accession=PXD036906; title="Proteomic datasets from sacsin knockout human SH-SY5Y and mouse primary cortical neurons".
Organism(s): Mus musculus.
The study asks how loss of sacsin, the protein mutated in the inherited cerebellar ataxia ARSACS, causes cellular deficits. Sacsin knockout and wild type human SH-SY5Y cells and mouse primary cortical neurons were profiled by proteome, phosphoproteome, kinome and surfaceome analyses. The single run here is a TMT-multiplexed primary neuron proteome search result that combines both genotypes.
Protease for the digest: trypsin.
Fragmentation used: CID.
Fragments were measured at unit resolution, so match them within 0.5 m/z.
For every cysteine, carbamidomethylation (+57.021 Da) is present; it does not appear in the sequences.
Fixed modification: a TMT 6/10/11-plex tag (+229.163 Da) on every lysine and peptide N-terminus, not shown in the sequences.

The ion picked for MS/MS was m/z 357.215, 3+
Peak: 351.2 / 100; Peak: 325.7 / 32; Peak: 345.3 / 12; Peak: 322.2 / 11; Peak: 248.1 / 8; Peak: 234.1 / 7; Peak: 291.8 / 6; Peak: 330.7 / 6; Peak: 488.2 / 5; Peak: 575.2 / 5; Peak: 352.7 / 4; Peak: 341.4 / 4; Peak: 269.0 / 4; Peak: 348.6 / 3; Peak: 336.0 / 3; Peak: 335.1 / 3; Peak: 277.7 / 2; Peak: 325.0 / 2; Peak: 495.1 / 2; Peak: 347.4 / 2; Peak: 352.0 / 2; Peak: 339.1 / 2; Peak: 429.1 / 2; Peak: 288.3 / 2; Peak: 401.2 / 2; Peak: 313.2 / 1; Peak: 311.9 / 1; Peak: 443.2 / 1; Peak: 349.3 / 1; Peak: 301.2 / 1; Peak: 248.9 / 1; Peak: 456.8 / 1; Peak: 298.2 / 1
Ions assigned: 248.1 (b2^2) | 291.8 (b3^2) | 335.1 (b4^2) | 351.2 (precursor-H2O^3) | 488.2 (y4) | 575.2 (y5)
Sequence: QHSSILR
Certainty: 0.95
Matched intensity: 53% | Bonds covered: 3 of 6 | Protein: Calsyntenin-1 (Clstn1, Q9EPL2) | Protein positions: 178-184 | Observed mass: 1068.623 Da